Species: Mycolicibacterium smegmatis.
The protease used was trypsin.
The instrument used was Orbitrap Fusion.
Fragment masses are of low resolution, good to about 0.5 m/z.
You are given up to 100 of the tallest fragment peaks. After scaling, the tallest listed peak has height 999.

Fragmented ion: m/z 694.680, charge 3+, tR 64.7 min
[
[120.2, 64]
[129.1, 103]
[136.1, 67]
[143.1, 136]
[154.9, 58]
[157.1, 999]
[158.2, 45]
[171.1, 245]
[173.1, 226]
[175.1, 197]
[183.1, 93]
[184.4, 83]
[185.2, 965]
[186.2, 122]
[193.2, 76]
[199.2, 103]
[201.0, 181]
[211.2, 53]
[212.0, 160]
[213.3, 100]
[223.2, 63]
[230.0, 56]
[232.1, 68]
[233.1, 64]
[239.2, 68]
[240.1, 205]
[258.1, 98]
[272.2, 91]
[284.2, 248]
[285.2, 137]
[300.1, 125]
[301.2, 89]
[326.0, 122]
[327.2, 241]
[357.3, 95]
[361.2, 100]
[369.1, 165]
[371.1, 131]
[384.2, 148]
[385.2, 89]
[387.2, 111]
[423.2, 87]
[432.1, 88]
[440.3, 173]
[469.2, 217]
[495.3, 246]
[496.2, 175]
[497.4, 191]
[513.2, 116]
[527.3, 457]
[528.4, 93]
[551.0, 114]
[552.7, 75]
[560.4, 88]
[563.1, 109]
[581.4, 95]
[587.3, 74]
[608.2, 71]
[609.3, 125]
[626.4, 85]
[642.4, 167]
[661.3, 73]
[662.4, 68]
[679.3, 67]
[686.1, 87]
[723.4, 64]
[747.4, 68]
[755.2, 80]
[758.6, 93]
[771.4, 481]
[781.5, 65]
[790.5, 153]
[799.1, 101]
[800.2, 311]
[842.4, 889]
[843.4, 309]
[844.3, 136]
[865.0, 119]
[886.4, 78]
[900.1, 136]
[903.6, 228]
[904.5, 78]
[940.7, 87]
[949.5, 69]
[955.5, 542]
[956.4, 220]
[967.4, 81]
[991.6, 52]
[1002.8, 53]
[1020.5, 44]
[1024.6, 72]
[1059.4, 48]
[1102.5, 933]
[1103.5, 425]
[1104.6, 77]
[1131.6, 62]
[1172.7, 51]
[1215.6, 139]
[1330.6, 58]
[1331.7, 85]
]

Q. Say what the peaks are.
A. F immonium = 120.2; y1-H2O or a2 = 157.1; y1 = 175.1; b2 = 185.2; b3 = 284.2; y3 = 440.3; y4 = 527.3; y4 iso1 = 528.4; y10^2+ = 608.2; y5 = 642.4; y6 = 771.4; y14^2+ = 800.2; y7 = 842.4; y7 iso1 = 843.4; y16^2+ = 900.1; y17-H2O^2+ = 940.7; y17^2+ = 949.5; y8 = 955.5; y8 iso1 = 956.4; y9 = 1102.5; y9 iso1 = 1103.5; y10 = 1215.6; y11 = 1330.6

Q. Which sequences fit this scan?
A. ALVAEGPNDLFIAEDSHQR (confidence 99%)

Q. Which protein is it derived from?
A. DNA 3'-5' helicase (MSMEG_1255, A0QRV8), residues 505 to 523.

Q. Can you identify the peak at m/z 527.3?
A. m/z 527.3, ion y4, the last 4 residues (SHQR), charge 1+.

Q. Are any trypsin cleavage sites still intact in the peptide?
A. Zero missed sites.

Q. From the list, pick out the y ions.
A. y1, y3, y4, y5, y6, y7, y8, y9, y10, y11, y14, y16 and y17.